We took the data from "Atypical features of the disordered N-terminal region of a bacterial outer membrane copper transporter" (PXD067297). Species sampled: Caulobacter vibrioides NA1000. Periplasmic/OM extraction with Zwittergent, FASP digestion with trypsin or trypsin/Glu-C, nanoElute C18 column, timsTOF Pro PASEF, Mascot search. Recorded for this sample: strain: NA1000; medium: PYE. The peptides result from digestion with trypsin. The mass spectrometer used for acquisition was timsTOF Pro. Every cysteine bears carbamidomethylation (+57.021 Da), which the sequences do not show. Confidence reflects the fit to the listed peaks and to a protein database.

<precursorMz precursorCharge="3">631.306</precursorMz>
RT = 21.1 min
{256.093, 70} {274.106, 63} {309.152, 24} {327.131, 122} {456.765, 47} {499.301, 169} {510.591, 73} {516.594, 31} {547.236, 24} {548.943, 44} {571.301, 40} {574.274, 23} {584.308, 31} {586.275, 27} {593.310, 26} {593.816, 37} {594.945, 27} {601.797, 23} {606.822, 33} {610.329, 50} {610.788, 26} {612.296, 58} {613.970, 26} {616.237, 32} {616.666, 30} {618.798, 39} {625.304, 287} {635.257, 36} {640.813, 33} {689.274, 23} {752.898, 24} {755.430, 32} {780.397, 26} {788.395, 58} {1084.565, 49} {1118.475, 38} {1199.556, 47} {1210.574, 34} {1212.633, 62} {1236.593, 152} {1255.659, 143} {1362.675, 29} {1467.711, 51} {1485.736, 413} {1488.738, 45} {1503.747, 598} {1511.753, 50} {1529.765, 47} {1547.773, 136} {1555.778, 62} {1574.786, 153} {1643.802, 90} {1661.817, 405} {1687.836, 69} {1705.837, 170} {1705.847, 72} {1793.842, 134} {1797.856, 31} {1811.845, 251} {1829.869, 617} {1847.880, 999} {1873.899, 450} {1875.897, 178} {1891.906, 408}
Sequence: none found